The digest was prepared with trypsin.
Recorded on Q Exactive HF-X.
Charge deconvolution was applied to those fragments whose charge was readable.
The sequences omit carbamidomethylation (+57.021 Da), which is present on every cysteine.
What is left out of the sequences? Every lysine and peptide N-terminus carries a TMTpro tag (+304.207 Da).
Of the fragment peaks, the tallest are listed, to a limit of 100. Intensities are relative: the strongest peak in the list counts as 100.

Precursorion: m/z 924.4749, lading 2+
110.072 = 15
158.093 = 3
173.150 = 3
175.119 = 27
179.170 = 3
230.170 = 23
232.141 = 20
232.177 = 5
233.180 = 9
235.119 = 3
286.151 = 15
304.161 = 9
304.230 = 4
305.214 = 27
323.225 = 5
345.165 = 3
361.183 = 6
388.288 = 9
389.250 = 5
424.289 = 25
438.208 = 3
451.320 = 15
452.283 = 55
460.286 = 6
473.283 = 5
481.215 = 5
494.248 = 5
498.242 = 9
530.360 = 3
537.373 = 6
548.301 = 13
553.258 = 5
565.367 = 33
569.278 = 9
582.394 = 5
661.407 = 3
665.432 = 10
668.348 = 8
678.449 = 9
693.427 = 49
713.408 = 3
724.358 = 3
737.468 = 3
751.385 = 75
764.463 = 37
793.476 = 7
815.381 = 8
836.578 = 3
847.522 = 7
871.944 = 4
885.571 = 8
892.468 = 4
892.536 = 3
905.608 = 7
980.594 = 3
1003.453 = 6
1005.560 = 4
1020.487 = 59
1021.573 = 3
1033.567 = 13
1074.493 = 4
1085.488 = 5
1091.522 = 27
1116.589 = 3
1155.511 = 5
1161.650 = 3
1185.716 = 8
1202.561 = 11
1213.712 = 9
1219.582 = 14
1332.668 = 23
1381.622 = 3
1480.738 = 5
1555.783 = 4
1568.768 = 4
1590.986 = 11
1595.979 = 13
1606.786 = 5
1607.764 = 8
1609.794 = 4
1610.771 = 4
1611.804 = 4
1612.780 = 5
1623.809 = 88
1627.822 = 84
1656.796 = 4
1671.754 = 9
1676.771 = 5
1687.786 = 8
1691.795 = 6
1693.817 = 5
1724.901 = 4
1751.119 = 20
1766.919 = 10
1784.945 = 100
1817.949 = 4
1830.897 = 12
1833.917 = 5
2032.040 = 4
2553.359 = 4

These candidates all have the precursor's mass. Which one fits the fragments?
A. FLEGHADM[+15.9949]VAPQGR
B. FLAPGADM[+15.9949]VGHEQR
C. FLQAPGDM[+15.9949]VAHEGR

The answer is C. Counting the matched b and y ions gives 4 for A, 4 for B and 12 for C.

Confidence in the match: 99%
Matched peaks: 110.07 Imm-H, 158.09 y1-NH3, 175.12 y1, 232.14 y2, 305.21 cleaved tag, 361.18 y3, 424.29 a1, 452.28 b1, 481.22 y4-NH3, 498.24 y4, 537.37 a2, 565.37 b2, 569.28 y5, 665.43 a3, 668.35 y6, 693.43 b3, 751.39 y7-CH4SO, 764.46 b4, 815.38 y7, 1020.49 y10-CH4SO, 1033.57 b7, 1091.52 y11-CH4SO, 1219.58 y12-CH4SO, 1332.67 y13-CH4SO, 1656.80 b13-NH3